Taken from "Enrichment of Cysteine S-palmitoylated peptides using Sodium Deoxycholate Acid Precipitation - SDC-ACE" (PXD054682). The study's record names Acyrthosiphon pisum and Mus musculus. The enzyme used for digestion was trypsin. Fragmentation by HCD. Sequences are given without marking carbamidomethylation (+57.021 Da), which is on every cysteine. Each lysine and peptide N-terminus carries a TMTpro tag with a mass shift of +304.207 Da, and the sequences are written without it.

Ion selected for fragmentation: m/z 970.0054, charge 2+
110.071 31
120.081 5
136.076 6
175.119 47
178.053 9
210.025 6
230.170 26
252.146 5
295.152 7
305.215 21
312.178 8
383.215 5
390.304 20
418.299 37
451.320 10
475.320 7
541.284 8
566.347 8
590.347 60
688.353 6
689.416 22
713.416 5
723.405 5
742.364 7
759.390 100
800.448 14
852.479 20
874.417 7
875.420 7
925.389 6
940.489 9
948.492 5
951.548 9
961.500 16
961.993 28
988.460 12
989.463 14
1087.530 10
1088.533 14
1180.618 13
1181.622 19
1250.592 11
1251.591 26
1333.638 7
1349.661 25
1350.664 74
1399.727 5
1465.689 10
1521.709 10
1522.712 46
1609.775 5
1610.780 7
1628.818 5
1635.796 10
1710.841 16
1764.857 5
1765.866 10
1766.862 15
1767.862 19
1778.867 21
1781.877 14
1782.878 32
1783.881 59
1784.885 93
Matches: {"LGDVYVNDAFGTAHR": "very high"}
Modifications: only the fixed ones; Formula: C80[13C]7H132N22[15N]2O26; Calculated mass: 1937.9920 Da; Precursor error: +2.2 ppm; Bond coverage: 13 of 14; Neutral mass: 1937.996 Da; Residues the ladder does not order: G11-T12
Identified fragments:
* 759.390 = y7
* 590.347 = b3
* 175.119 = y1
* 418.299 = b1
* 110.071 = H immonium
* 1349.661 = y12
* 689.416 = b4
* 305.215 = intact tag
* 852.479 = b5
* 390.304 = a1
* 1181.622 = b8 M+1
* 989.463 = y9 M+1
* 1180.618 = b8
* 988.460 = y9
* 1250.592 = y11
* 1521.709 = y14
* 1087.530 = y10
* 951.548 = b6
* 541.284 = y5
* 312.178 = y2
* 742.364 = y7-NH3
* 475.320 = b2
* 295.152 = y2-NH3
* 875.420 = y8 M+1
* 874.417 = y8
* 688.353 = y6
* 136.076 = Y immonium
* 120.081 = F immonium
* 383.215 = y3